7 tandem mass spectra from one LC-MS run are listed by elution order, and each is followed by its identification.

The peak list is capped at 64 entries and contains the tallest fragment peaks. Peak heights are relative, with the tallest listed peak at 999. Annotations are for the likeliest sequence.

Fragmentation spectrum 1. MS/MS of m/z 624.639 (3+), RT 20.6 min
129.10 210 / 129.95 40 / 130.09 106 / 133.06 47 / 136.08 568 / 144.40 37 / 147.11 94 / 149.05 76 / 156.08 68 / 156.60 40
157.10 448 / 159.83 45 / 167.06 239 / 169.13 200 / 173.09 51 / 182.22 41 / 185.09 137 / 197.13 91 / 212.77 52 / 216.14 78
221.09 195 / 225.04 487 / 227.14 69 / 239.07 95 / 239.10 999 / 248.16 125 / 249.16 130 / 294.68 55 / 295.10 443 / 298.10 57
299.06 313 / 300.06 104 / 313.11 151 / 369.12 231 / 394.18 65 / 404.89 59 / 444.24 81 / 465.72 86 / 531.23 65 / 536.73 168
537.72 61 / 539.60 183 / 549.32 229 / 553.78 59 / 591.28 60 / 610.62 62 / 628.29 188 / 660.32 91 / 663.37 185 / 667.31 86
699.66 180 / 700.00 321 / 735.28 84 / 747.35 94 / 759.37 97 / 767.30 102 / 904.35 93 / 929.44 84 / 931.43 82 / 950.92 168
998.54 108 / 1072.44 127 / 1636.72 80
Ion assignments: 147.11 y1 | 248.16 y2 | 549.32 y5 | 663.37 y6 | 216.14 b2 | 660.32 b6 | 747.35 b7 | 129.10 y1-H2O | 130.09 y1-NH3 | 156.60 b3-NH3++ | 136.08 imm(Y)
Proposed peptide: SKLDSESYGNQNSTITK
Reliability: near certain
Elemental formula: C77H126N22O32
Explained intensity: 19%

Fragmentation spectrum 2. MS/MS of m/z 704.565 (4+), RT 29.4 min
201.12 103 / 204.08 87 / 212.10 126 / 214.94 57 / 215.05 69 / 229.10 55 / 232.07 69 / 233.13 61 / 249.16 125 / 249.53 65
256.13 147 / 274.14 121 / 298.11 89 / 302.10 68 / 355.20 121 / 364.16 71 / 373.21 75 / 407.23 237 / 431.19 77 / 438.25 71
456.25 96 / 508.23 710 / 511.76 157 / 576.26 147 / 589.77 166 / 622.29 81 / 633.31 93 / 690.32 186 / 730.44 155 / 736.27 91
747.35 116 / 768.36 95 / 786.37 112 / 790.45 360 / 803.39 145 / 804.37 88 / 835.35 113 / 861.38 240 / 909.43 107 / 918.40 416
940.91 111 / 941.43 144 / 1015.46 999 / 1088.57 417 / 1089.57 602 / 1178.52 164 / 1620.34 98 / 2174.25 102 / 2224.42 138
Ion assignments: 633.31 y9 | 690.32 y10 | 747.35 y11 | 804.37 y12 | 861.38 y13 | 431.19 y13++ | 918.40 y14 | 1015.46 y15 | 508.23 y15++ | 1178.52 y16 | 589.77 y16++ | 274.14 b3 | 373.21 b4 | 803.39 b8 | 256.13 b3-H2O | 355.20 b4-H2O | 456.25 b5-H2O | 786.37 b8-NH3 | 201.12 TV internal | 212.10 NP internal | 229.10 NN internal | 736.27 PSYNNC(cam) internal
Proposed peptide: TATVTSQNPSYNNC(cam)VYPGGGGGGGGGGGGSK
Reliability: very likely
Elemental formula: C114H175N37O45S
Explained intensity: 53%

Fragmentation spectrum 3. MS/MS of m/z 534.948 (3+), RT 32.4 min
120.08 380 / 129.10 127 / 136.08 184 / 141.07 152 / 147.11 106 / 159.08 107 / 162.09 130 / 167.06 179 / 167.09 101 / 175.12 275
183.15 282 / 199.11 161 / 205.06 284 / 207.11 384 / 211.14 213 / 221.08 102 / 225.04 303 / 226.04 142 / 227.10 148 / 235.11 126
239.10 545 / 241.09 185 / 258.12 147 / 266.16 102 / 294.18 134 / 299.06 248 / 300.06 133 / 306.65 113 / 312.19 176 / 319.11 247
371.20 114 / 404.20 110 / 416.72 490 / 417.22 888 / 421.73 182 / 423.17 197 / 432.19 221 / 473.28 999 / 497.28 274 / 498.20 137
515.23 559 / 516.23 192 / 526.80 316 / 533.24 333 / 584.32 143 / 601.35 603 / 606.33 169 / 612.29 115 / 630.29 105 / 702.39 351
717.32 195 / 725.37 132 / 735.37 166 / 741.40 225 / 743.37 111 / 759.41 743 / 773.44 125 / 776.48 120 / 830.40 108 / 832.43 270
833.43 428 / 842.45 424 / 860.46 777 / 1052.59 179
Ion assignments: 175.12 y1 | 473.28 y4 | 601.35 y5 | 702.39 y6 | 759.41 y7 | 860.46 y8 | 205.06 b2 | 319.11 b3 | 432.19 b4 | 533.24 b5 | 630.29 b6 | 743.37 b7 | 584.32 y5-NH3 | 741.40 y7-H2O | 371.20 y7-H2O++ | 842.45 y8-H2O | 421.73 y8-H2O++ | 1052.59 y10-H2O | 526.80 y10-H2O++ | 141.07 b2-CH4SO | 515.23 b5-H2O | 612.29 b6-H2O | 725.37 b7-H2O | 404.20 a4 | 159.08 TG internal | 183.15 PL-CO internal | 199.11 TP internal | 211.14 PL internal | 294.18 ITP-H2O internal | 312.19 ITP internal
Proposed peptide: M(ox)GNITPLTGTQGQIR
Reliability: near certain
Elemental formula: C66H115N21O23S
Explained intensity: 53%

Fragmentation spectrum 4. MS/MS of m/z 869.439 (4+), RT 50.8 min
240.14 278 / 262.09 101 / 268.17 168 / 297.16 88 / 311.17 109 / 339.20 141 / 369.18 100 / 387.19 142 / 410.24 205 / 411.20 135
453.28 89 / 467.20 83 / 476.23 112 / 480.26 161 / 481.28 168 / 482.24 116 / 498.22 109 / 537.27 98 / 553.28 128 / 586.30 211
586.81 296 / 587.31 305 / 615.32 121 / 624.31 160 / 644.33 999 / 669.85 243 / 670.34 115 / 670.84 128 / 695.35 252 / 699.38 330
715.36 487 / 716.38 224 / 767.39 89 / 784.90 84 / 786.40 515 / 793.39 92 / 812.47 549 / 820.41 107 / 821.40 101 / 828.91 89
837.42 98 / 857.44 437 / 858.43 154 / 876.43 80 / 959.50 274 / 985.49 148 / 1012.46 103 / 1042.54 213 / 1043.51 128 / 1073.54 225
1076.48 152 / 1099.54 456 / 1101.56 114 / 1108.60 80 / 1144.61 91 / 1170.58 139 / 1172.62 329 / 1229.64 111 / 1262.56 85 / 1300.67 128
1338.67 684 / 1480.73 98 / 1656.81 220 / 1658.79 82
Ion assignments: 476.23 y4 | 644.33 y6 | 715.36 y7 | 786.40 y8 | 857.44 y9 | 985.49 y11 | 1099.54 y13 | 1170.58 y14 | 1338.67 y16 | 669.85 y16++ | 1480.73 y18 | 586.30 b5 | 699.38 b6 | 812.47 b7 | 959.50 b8 | 480.26 b8++ | 1073.54 b9 | 537.27 b9++ | 1172.62 b10 | 586.81 b10++ | 1229.64 b11 | 615.32 b11++ | 1300.67 b12 | 793.39 b17++ | 1656.81 b18 | 828.91 b18++ | 387.19 y3-H2O | 767.39 y19-H2O++ | 670.34 b13-H2O++ | 670.84 b13-NH3++ | 820.41 b18-NH3++ | 1144.61 a10 | 240.14 AAP internal | 262.09 M(ox)N internal | 268.17 APV internal | 297.16 PAAG internal | 311.17 AAAP internal | 339.20 APVA internal | 369.18 PAAE internal | 410.24 PVAAA internal | 411.20 PAAGGG internal | 481.28 PVAAAA internal | 498.22 PAAEE internal
Proposed peptide: RNVTDLIM(ox)NVGAGGGGGAPVAAAAPAAGGGAAAAPAAEEK
Reliability: near certain
Elemental formula: C145H240N46O51S
Explained intensity: 78%

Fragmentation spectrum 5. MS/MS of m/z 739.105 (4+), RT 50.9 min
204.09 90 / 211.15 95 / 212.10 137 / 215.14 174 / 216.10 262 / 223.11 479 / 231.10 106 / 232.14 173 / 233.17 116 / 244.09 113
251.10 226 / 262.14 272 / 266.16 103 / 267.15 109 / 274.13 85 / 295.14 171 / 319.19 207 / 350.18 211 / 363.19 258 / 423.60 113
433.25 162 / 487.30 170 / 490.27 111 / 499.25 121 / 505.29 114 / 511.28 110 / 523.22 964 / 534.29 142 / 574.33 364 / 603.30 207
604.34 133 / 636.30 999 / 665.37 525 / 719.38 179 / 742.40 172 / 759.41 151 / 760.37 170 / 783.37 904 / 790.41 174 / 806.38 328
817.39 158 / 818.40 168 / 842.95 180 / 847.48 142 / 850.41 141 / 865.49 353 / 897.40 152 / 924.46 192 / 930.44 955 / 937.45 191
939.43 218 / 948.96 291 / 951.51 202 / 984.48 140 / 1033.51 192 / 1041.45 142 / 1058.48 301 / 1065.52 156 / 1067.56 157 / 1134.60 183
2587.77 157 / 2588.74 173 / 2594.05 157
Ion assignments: 262.14 y2 | 363.19 y3 | 523.22 y4 | 636.30 y5 | 783.37 y6 | 930.44 y7 | 1058.48 y8 | 266.16 b2 | 665.37 b7 | 865.49 b9 | 433.25 b9++ | 1067.56 b11 | 534.29 b11++ | 350.18 b3-NH3 | 847.48 b9-H2O | 760.37 b16-NH3++ | 212.10 PN internal | 216.10 NT internal | 267.15 FF-CO internal | 295.14 FF internal
Proposed peptide: KHTGAGILSMANSGPNTNGSQFFIC(cam)TDK
Reliability: very likely
Elemental formula: C125H197N37O42S2
Explained intensity: 49%

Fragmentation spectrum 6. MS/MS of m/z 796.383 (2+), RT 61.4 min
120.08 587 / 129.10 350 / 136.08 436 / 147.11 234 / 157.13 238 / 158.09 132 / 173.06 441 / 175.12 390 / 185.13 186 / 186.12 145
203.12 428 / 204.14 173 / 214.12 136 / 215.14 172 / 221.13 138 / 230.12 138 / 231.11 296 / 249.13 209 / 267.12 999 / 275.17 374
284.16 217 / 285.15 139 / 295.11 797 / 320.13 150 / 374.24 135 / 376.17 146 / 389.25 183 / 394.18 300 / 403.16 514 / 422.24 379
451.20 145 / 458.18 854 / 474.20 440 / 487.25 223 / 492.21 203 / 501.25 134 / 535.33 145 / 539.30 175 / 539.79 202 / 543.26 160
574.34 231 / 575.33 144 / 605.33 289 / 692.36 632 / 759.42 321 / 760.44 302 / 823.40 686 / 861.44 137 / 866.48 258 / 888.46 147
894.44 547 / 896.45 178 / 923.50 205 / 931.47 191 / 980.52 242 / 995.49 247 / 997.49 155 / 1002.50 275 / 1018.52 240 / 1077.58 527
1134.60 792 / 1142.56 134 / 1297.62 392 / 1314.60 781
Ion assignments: 147.11 y1 | 204.14 y2 | 275.17 y3 | 422.24 y4 | 535.33 y5 | 866.48 y8 | 923.50 y9 | 980.52 y10 | 1077.58 y11 | 539.30 y11++ | 1134.60 y12 | 295.11 b2 | 458.18 b3 | 129.10 y1-H2O | 186.12 y2-H2O | 231.11 b2-CH4SO | 394.18 b3-CH4SO | 451.20 b4-CH4SO | 267.12 a2 | 543.26 PGGPYA internal | 120.08 imm(F) | 136.08 imm(Y)
Proposed peptide: M(ox)FYGPGGPYALFAGK
Reliability: near certain
Elemental formula: C77H106N16O19S
Explained intensity: 43%

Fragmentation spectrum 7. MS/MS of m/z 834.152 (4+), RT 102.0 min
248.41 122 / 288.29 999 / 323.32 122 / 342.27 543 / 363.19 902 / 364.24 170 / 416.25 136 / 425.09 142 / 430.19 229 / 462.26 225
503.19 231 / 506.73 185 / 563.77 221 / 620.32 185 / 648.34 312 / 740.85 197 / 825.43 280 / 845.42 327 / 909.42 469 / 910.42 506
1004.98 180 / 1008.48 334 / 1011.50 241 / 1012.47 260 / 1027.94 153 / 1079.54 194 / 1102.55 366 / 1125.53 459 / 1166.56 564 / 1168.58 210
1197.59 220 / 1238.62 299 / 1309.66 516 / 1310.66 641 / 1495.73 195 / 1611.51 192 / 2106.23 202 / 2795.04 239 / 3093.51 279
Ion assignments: 363.19 y3 | 462.26 y4 | 648.34 y5 | 909.42 y7 | 1008.48 y8 | 1166.56 y10 | 364.24 b3 | 825.43 b8 | 1011.50 b10 | 1125.53 b11 | 1238.62 b12 | 1309.66 b13 | 1495.73 b14 | 845.42 y7-CH4SO | 1102.55 y10-CH4SO | 910.42 y7 iso1 | 1310.66 b13 iso1
Proposed peptide: LIHSGGPYGENLAWGSGDLSGVSAVNM(ox)WVSEK
Reliability: very likely
Elemental formula: C147H221N39O48S
Explained intensity: 56%

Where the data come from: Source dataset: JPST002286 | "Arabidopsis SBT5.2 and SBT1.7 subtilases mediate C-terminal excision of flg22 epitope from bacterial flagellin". Conditions of this sample: organism: Arabidopsis thaliana; strain: Columbia; material: submerged culture medium; genotype: wild type; medium: B5 liquid medium with 1% sucrose; extract: Lys-C/trypsin digest. Protein digestion was performed with trypsin. Acquisition: HCD on Q Exactive.